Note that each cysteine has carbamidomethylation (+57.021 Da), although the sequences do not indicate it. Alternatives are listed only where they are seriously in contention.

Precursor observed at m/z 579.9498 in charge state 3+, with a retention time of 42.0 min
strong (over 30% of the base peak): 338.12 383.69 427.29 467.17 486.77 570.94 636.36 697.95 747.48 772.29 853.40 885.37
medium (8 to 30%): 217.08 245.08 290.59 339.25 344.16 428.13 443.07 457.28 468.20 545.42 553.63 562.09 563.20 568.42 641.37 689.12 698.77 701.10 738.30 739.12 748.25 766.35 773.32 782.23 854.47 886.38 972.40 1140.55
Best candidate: DEVIEDALSWIEYR
Confidence: very strong
Mods: none
Calculated monoisotopic mass: 1736.8257 Da
Backbone bonds with an ion: 10 of 13
Precursor neutral mass: 1736.828 Da
Order taken from the database: D1-E2, E5-A7
Matched peaks: 217.08 a2, 245.08 b2, 290.59 y4^2, 338.12 y2, 344.16 b3, 383.69 y5^2, 427.29 y6^2, 443.07 b8^2, 457.28 b4, 467.17 y3, 468.20 y3 13C, 486.77 b9^2, 570.94 b10-H2O^2, 636.36 b11^2, 641.37 y10^2, 697.95 y11^2, 701.10 b12^2 or b6, 738.30 y12-H2O^2, 747.48 y12^2, 766.35 y5, 772.29 b7, 773.32 b7 13C, 782.23 b13^2, 853.40 y6, 854.47 y6 13C, 885.37 b8, 886.38 b8 13C, 972.40 b9

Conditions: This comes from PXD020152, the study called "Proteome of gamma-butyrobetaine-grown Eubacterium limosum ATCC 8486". The biological material was derived from Eubacterium limosum. The sample: strain: ATCC 8486; genome: CP019962.1; material: cells; treatment: gamma-butyrobetaine as growth substrate; dose: 50 mM; medium: defined anaerobic low salt medium. The enzyme used for digestion was trypsin. The data come from Orbitrap Fusion. Fragments were measured at unit resolution, so match them within 0.5 m/z.